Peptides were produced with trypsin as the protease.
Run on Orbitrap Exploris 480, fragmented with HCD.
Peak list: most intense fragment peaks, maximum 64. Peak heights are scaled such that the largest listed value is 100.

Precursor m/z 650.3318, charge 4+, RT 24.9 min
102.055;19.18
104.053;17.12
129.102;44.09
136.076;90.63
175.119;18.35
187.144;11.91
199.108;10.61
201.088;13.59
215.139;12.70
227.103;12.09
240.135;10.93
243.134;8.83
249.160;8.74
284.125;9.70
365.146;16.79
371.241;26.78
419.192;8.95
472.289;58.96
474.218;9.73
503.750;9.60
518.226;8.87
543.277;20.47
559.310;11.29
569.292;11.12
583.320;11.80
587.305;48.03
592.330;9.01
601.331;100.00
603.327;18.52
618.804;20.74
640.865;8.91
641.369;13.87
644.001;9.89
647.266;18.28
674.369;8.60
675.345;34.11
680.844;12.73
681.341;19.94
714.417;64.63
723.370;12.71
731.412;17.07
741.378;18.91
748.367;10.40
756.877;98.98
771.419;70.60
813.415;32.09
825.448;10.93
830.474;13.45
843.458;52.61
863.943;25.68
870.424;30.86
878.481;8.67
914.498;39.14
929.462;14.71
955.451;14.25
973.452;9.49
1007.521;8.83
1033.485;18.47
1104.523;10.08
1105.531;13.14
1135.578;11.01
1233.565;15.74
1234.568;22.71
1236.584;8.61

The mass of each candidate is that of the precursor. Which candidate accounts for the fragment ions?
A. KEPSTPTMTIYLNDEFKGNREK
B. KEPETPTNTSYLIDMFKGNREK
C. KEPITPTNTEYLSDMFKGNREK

Choice A, KEPSTPTMTIYLNDEFKGNREK.

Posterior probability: 99%
Ions assigned: 102.055 -> immonium E, 104.053 -> immonium M, 129.102 -> y1-18, 136.076 -> immonium Y, 240.135 -> b2-18, 543.277 -> b5, 603.327 -> y5, 618.804 -> y10(2+), 675.345 -> y11(2+), 723.370 -> b7-18, 731.412 -> y6, 741.378 -> b7, 748.367 -> y12-17(2+), 756.877 -> y12(2+), 813.415 -> y13(2+), 863.943 -> y14(2+), 878.481 -> y7, 929.462 -> y15(2+), 955.451 -> b9-18, 973.452 -> b9, 1007.521 -> y8, 1104.523 -> y9-18, 1105.531 -> y9-17, 1236.584 -> y10
Further peaks fit a co-eluting peptide: SKEEIPEGYAEIETPVR (3+), giving 175.119 -> y1, 371.241 -> y3, 472.289 -> y4, 474.218 -> b4, 587.305 -> b5, 601.331 -> y5, 714.417 -> y6, 843.458 -> y7, 870.424 -> b8, 914.498 -> y8, 1033.485 -> b9, 1233.565 -> b11